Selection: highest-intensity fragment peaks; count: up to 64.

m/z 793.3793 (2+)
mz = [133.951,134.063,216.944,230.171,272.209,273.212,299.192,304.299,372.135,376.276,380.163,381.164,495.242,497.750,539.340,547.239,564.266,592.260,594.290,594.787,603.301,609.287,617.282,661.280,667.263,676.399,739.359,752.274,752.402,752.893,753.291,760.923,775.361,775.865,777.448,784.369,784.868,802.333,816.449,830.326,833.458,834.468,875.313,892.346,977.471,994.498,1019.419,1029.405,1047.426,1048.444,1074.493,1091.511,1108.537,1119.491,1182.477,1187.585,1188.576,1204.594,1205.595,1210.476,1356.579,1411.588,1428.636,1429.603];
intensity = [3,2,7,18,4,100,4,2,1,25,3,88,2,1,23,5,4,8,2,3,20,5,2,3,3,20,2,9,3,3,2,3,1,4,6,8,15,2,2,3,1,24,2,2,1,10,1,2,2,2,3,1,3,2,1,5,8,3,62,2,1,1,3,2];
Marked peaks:
intact tag: 230.171
int PNC[Carbamidomethyl]: 372.135
y(1): 376.276
b(1): 381.164
y(6) 2+: 497.750
y(2): 539.340
a(3): 564.266
b(3): 592.260
y(8)-H2O 2+: 594.290
y(8)-NH3 2+: 594.787
y(8) 2+: 603.301
int PNC[Carbamidomethyl]GTH: 667.263
y(3): 676.399
y(4): 777.448
precursor-H2O 2+: 784.369
precursor-NH3 2+: 784.868
y(5)-H2O: 816.449
y(5): 834.468
b(6)-H2O: 892.346
y(6)-NH3: 977.471
y(6): 994.498
a(7): 1019.419
b(7)-H2O: 1029.405
b(7): 1047.426
y(7)-NH3: 1091.511
y(7): 1108.537
y(8)-H2O: 1187.585
y(8)-NH3: 1188.576
y(8): 1205.595
b(8): 1210.476
Peptide candidates:
1. [TMT6plex]-C[Trioxidation]PNC[Carbamidomethyl]GTHYK[TMT6plex] 90%
Mods: a TMT 6/10/11-plex tag on the N-terminus, trioxidation on C1, carbamidomethylation on C4 and a TMT 6/10/11-plex tag on K9
Mass error: +0.6 ppm
Matched intensity: 66%
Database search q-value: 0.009
Neutral mass: 1584.744 Da
Order not fixed by the main ion series: none

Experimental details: organism=Rattus norvegicus. Proteins were subjected to digestion with trypsin. The spectra come from Q Exactive HF, and fragmentation was by HCD.